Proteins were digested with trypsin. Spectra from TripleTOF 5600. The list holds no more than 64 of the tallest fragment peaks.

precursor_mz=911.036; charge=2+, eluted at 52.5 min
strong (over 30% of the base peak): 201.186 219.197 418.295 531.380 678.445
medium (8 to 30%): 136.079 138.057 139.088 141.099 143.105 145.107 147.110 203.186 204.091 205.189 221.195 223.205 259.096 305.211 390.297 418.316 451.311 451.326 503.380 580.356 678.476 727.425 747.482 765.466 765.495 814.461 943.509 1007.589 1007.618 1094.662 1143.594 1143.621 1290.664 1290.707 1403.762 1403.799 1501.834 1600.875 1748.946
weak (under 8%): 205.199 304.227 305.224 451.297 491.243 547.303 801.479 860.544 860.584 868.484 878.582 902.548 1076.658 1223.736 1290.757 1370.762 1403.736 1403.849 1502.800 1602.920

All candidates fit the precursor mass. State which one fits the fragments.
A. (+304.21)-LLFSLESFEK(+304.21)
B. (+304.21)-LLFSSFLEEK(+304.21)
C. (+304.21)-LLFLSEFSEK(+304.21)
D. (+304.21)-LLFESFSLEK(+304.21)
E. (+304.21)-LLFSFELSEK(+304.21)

A fits best.

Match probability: 99%
Assignments:
451.311,y1
580.356,y2
727.425,y3
814.461,y4
943.509,y5
1143.621,y7
1290.707,y8
1403.762,y9
418.295,b1
531.380,b2
678.445,b3
765.495,b4
878.582,b5
1007.618,b6
1370.762,b9
747.482,b4-H2O
860.544,b5-H2O
390.297,a1
503.380,a2
305.211,whole tag